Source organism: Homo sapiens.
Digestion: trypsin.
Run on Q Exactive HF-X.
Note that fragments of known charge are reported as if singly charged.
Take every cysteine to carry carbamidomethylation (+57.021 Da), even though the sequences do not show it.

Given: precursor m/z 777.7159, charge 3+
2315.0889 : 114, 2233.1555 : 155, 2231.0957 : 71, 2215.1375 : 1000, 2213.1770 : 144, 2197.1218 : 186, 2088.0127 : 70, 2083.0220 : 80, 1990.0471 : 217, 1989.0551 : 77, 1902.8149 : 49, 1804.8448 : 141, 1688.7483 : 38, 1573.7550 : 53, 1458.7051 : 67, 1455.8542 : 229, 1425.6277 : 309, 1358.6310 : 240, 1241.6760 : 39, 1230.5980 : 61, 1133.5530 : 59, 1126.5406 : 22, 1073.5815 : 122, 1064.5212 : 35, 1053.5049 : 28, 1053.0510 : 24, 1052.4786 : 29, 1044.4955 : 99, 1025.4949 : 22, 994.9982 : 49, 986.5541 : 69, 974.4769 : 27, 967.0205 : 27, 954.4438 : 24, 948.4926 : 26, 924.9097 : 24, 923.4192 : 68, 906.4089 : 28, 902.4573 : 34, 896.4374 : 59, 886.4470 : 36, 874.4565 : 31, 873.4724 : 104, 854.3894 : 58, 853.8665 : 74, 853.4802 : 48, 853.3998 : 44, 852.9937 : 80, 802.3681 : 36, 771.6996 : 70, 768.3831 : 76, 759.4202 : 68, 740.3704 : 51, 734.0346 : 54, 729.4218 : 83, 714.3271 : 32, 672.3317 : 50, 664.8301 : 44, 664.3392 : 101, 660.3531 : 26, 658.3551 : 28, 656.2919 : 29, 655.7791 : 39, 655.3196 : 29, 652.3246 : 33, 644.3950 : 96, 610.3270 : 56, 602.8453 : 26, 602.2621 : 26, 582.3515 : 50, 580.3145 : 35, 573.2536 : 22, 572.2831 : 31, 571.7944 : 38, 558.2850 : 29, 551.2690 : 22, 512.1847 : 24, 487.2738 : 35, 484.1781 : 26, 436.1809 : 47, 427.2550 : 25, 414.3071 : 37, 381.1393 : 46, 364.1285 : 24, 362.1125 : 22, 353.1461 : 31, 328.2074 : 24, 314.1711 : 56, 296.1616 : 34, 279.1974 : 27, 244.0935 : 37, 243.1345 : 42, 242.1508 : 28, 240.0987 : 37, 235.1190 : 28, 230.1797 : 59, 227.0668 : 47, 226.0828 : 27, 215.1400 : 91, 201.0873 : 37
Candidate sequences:
* QDGPMPK(+4)PHS(ph)VSLNDTETR(+6)K(+4) (fairly high, 95%)
Modified residues: a SILAC label on K7, phosphorylation on S10, a heavy SILAC label on R19 and a SILAC label on K20 | Molecular formula: C87[13C]6H146[2H]8N29O36PS | Calculated mass: 2330.1273 Da | Intensity explained: 22% | Backbone bonds with an ion: 8 of 19 | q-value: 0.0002 | From protein: Vesicle-associated membrane protein-associated protein A (VAPA, Q9P0L0) | Species: Homo sapiens | Measured neutral mass: 2330.126 Da | Order not shown by the fragments: Q1-D2, G3-K7, P8-V11, T16-E17, T18-K20
Labelled peaks:
| m/z | ion |
|---|---|
| 226.0828 | b2-H2O+ |
| 227.0668 | b2-NH3+ |
| 244.0935 | b2+ |
| 381.1393 | b4-NH3+ |
| 414.3071 | y3+ |
| 512.1847 | b5-NH3+ |
| 644.3950 | y5+ |
| 740.3704 | b7-H2O+ |
| 759.4202 | y6+ |
| 771.6996 | p-H2O+++ |
| 852.9937 | y15-H3PO4++ |
| 873.4724 | y7+ |
| 967.0205 | y17-H3PO4++ |
| 974.4769 | b9-H2O+ |
| 986.5541 | y8+ |
| 1053.0510 | y19-H3PO4++ |
| 1073.5815 | y9+ |
| 1241.6760 | y11-H3PO4+ |
| 1458.7051 | y12-H2O+ |
| 1573.7550 | y13+ |
| 1990.0471 | y18-H3PO4+ |
| 2083.0220 | b19-H3PO4+ |
| 2088.0127 | y18+ |